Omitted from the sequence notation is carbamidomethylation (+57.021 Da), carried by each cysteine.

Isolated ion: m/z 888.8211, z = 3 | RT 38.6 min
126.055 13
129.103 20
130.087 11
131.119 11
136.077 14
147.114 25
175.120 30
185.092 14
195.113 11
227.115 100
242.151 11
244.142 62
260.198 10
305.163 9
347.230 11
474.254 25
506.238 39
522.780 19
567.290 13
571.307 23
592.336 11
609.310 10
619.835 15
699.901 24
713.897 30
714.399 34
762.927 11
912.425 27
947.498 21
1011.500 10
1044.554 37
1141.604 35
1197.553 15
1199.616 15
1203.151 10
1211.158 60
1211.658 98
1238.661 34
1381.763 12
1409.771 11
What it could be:
1. SRPPEERPPGLPLPPPPPSSSAVFR [strong]
Modified residues: none; Molecular formula: C121H190N34O34; Theoretical neutral mass: 2663.4184 Da; Precursor mass error: +8.7 ppm; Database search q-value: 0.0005; Protein match: Protein PRRC2A (PRRC2A, P48634); Protein positions: 1440-1464; Neutral mass: 2663.441 Da; Order not shown by the fragments: S1-R2, P3-E5, E6-L13, P17-F24
Fragment matches: 175.120 = y1 | 947.498 = y9 | 474.254 = y9(2+) | 1044.554 = y10 | 522.780 = y10(2+) | 1141.604 = y11 | 571.307 = y11(2+) | 1238.661 = y12 | 619.835 = y12(2+) | 1211.158 = y23(2+) | 244.142 = b2 | 567.290 = b5 | 713.897 = b13(2+) | 305.163 = y2-17 | 227.115 = b2-17 | 1199.616 = b11-17 | 1409.771 = b13-17 | 185.092 = int PS | 195.113 = int PP | 714.399 = b13(2+)+i | 1211.658 = y23(2+)+i

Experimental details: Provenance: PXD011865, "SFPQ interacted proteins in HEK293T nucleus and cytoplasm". The sample was sourced from Homo sapiens. Experimental condition: strain: HEK293T; material: cytoplasmic fraction; extract: anti-SFPQ immunoprecipitation. The sample was digested using trypsin. The mass spectrometer used was LTQ Orbitrap Elite, with HCD as the fragmentation method.